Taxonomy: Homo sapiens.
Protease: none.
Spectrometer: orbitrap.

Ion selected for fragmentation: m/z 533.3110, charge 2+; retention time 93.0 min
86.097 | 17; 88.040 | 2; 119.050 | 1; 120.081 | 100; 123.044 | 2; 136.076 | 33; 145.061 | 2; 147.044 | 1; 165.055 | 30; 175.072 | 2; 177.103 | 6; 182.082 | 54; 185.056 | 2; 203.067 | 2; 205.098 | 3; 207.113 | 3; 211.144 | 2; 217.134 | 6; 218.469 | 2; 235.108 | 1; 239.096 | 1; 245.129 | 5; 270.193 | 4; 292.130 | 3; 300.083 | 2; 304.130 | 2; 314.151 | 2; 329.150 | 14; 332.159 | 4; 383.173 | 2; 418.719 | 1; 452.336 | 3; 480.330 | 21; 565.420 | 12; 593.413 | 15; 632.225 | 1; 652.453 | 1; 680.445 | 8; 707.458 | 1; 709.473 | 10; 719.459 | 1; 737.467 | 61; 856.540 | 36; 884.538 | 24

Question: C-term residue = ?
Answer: The residue is tyrosine (Y).

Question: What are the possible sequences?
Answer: RLPLISGFY 99%

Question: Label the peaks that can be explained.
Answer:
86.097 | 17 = imm(L/I); 88.040 | 2 = ?; 119.050 | 1 = ?; 120.081 | 100 = imm(F); 123.044 | 2 = ?; 136.076 | 33 = imm(Y); 145.061 | 2 = SG internal; 147.044 | 1 = ?; 165.055 | 30 = ?; 175.072 | 2 = ?; 177.103 | 6 = GF-CO internal; 182.082 | 54 = y1; 185.056 | 2 = ?; 203.067 | 2 = ?; 205.098 | 3 = GF internal; 207.113 | 3 = ?; 211.144 | 2 = LP internal; 217.134 | 6 = ?; 218.469 | 2 = ?; 235.108 | 1 = ?; 239.096 | 1 = ?; 245.129 | 5 = ?; 270.193 | 4 = b2; 292.130 | 3 = SGF internal; 300.083 | 2 = ?; 304.130 | 2 = ?; 314.151 | 2 = ?; 329.150 | 14 = y2; 332.159 | 4 = ?; 383.173 | 2 = ?; 418.719 | 1 = ?; 452.336 | 3 = a4; 480.330 | 21 = b4; 565.420 | 12 = a5; 593.413 | 15 = b5; 632.225 | 1 = ?; 652.453 | 1 = a6; 680.445 | 8 = b6; 707.458 | 1 = ?; 709.473 | 10 = a7; 719.459 | 1 = b7-H2O; 737.467 | 61 = b7; 856.540 | 36 = a8; 884.538 | 24 = b8

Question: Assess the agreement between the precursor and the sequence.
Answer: +5.2 ppm, based on a calculated m/z of 533.3082.

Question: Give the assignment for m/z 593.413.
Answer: At m/z 593.413 the ion is b5, which denotes the first 5 residues (RLPLI), charge 1+.